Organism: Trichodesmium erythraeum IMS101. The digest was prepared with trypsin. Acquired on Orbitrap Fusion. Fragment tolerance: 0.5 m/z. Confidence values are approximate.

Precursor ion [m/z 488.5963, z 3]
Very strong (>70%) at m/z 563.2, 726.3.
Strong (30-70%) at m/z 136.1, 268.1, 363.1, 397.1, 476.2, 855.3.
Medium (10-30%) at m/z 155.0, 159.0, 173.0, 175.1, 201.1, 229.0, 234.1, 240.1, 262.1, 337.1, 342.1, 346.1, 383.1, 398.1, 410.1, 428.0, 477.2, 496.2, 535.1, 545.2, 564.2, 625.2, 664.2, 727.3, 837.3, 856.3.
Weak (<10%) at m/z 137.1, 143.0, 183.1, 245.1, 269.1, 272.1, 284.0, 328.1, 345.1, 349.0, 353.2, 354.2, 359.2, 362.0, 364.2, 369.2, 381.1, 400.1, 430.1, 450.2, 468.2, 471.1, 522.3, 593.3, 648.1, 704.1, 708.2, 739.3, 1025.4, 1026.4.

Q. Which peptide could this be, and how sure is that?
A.
  IDIPGIEYSITSR (confidence 99%)

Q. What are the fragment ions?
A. imm. Y at 136.1, y1+ at 175.1, a2+ at 201.1, b2+ at 229.0, y2-NH3+ at 245.1, y2+ at 262.1, b3+ at 342.1, y3-H2O+ at 345.1, y3-NH3+ at 346.1, y3+ at 363.1, y3+ M+1 at 364.2, y7++ at 428.0, a5+ at 468.2, y4+ at 476.2, y4+ M+1 at 477.2, b5+ at 496.2, y5-H2O+ at 545.2, y5+ at 563.2, y5+ M+1 at 564.2, y6+ at 726.3, y6+ M+1 at 727.3, y7-H2O+ at 837.3, y7+ at 855.3, y7+ M+1 at 856.3, y9+ at 1025.4, y9+ M+1 at 1026.4